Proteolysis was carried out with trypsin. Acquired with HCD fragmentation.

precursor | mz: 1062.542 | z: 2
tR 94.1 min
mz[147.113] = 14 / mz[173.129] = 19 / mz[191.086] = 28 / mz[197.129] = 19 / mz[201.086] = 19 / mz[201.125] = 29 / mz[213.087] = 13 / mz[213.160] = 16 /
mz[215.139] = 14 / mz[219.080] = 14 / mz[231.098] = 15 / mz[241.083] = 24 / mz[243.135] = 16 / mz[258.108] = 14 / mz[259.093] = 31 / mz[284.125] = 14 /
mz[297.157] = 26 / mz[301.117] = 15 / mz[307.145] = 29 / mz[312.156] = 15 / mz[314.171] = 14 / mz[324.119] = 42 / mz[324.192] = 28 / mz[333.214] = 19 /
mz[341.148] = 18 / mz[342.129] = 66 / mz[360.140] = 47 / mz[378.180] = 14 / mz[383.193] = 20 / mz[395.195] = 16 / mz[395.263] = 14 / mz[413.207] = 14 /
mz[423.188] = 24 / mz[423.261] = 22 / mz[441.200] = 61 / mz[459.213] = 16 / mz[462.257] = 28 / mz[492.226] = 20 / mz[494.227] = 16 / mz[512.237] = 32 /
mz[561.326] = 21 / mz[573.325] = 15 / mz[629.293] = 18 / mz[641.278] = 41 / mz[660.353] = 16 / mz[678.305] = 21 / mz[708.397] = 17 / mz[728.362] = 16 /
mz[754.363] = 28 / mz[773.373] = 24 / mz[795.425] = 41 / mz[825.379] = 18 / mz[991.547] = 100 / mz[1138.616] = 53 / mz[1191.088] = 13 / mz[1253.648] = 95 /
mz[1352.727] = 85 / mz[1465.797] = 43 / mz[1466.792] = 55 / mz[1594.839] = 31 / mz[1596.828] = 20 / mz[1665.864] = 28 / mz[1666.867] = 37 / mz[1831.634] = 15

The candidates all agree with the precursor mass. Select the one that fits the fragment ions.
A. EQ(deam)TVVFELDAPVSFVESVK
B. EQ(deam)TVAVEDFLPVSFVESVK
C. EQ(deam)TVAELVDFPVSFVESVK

Choice C, EQ(deam)TVAELVDFPVSFVESVK. Ion types: b and y; matched: 11 for A, 12 for B and 15 for C.

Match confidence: fairly high, 95%
Identified fragments: 147.113 -> y1+, 333.214 -> y3+, 462.257 -> y4+, 561.326 -> y5+, 708.397 -> y6+, 795.425 -> y7+, 991.547 -> y9+, 1138.616 -> y10+, 1253.648 -> y11+, 1465.797 -> y13+, 1594.839 -> y14+, 1665.864 -> y15+, 259.093 -> b2+, 360.140 -> b3+, 459.213 -> b4+, 241.083 -> b2-H2O+, 342.129 -> b3-H2O+, 441.200 -> b4-H2O+, 512.237 -> b5-H2O+, 641.278 -> b6-H2O+, 754.363 -> b7-H2O+, 231.098 -> a2+, 173.129 -> int(TV-CO), 197.129 -> int(PV), 201.086 -> int(AE), 201.125 -> int(TV), 213.160 -> int(LV), 215.139 -> int(EL-CO), 243.135 -> int(EL), 314.171 -> int(AEL), 1466.792 -> y13+ isotope, 1666.867 -> y15+ isotope